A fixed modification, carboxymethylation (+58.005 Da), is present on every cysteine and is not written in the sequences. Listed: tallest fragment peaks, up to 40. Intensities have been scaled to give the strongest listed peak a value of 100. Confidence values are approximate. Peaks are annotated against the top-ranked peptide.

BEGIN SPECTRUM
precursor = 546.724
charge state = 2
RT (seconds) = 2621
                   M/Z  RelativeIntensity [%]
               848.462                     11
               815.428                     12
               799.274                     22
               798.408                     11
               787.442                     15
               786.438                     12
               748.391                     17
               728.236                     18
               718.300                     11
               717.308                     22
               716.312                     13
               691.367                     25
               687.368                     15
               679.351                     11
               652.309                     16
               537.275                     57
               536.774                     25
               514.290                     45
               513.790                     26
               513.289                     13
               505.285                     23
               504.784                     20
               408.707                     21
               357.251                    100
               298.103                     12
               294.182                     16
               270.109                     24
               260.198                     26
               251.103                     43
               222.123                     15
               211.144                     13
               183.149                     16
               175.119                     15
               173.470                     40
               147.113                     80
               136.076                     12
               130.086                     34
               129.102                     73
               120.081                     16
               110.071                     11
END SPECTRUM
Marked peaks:
147.113: y1
294.182: y2
679.351: y6
408.707: y7 2+
728.236: b6
799.274: b7
129.102: y1-H2O
130.086: y1-NH3
798.408: y7-H2O
110.071: immonium H
120.081: immonium F
Possible peptides:
1. CDHENAAFK - 99%
Mods: only the fixed ones; Calculated monoisotopic mass: 1091.4342 Da; Share of listed intensity explained: 31%; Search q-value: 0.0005; Observed mass: 1091.433 Da; Peptide ends: one end was not made by the enzyme; Residues the ladder does not order: C1-D2, E4-A6

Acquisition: The specimen is from Homo sapiens. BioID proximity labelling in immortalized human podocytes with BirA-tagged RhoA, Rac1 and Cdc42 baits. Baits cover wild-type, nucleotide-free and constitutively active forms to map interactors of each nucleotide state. Experimental condition: material: immortalized podocytes, streptavidin pulldown; treatment: BioID bait Rac1; genotype: nucleotide-free mutant. The enzyme used for digestion was trypsin. Instrument for these spectra: Orbitrap Fusion.